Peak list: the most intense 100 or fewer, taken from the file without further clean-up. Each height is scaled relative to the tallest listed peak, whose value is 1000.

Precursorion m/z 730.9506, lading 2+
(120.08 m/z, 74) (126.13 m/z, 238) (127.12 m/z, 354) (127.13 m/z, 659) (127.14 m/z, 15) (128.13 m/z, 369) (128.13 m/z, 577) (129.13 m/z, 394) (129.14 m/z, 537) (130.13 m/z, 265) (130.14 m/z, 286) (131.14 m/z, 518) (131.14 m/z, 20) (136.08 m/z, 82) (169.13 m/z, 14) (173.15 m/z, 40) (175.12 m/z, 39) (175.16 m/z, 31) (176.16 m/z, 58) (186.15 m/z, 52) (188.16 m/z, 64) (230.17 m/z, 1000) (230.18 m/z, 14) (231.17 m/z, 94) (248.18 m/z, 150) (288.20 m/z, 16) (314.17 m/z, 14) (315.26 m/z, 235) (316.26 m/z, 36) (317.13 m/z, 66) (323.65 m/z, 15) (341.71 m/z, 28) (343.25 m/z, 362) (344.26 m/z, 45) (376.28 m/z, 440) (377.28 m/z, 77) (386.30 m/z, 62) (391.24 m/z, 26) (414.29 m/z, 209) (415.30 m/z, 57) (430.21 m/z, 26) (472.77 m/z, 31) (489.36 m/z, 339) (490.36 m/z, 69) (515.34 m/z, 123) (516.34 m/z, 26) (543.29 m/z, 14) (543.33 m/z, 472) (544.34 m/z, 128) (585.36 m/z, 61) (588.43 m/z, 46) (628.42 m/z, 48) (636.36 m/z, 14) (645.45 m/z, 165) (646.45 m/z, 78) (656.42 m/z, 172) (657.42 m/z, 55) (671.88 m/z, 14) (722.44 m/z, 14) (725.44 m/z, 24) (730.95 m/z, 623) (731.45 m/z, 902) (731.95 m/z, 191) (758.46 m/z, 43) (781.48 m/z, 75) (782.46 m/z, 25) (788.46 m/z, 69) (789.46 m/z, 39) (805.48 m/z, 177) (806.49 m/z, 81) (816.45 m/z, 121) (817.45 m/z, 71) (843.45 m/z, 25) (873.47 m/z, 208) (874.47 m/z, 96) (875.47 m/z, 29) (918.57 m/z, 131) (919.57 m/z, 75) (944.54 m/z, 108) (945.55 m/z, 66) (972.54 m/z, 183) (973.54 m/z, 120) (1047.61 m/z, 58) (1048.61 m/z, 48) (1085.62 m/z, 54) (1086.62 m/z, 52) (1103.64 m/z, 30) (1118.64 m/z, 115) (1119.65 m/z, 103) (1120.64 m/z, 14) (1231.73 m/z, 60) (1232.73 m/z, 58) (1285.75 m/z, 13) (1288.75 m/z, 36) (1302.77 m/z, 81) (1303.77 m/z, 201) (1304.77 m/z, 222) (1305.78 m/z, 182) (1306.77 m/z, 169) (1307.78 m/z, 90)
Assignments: 126.13 tag reporter, 127.12 tag reporter, 127.13 tag reporter, 127.14 tag reporter, 128.13 tag reporter, 128.13 tag reporter, 129.13 tag reporter, 129.14 tag reporter, 130.13 tag reporter, 130.14 tag reporter, 131.14 tag reporter, 131.14 tag reporter, 230.17 tag ion, 231.17 tag ion iso1, 314.17 internal AEL, 315.26 a1, 316.26 a1 iso1, 317.13 internal C(cam)GV, 343.25 b1, 344.26 b1 iso1, 376.28 y1, 377.28 y1 iso1, 386.30 a2, 414.29 b2, 415.30 b2 iso1, 430.21 internal LC(cam)GV, 489.36 y2, 490.36 y2 iso1, 515.34 a3, 516.34 a3 iso1, 543.33 b3, 544.34 b3 iso1, 588.43 y3, 628.42 y4-NH3, 645.45 y4, 646.45 y4 iso1, 656.42 b4, 657.42 b4 iso1, 730.95 p^2, 731.45 p^2 iso1, 731.95 p^2 iso2, 788.46 y5-NH3, 789.46 y5-NH3 iso1, 805.48 y5, 806.49 y5 iso1, 816.45 b5, 817.45 b5 iso1, 873.47 b6, 874.47 b6 iso1, 875.47 b6 iso2, 918.57 y6, 919.57 y6 iso1, 944.54 a7, 945.55 a7 iso1, 972.54 b7, 973.54 b7 iso1, 1047.61 y7, 1048.61 y7 iso1, 1085.62 b8, 1086.62 b8 iso1, 1118.64 y8, 1119.65 y8 iso1
Candidate peptides: {"(tmt)-LAELC(cam)GVLK(tmt)": "99%"}
Molecular formula: C60[13C]8H119N13[15N]2O17S | Precursor error: +1.9 ppm | Intensity explained: 85% | Bonds covered: 8 of 8 | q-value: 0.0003 | Source protein: Importin-4 (IPO4, Q8TEX9) | Location: 793-801 | Stretches of unproven order: none

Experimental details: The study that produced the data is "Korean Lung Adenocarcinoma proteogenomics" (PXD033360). The sample under study is from Homo sapiens. Sample conditions: material: lung tissue; clinical group: never-smoker lung adenocarcinoma without EGFR or ALK alteration; extract: tryptic peptides, high-pH reversed-phase fraction, global proteome; fraction: 18. Proteins were proteolysed with trypsin. Spectra were recorded on Q Exactive using HCD fragmentation.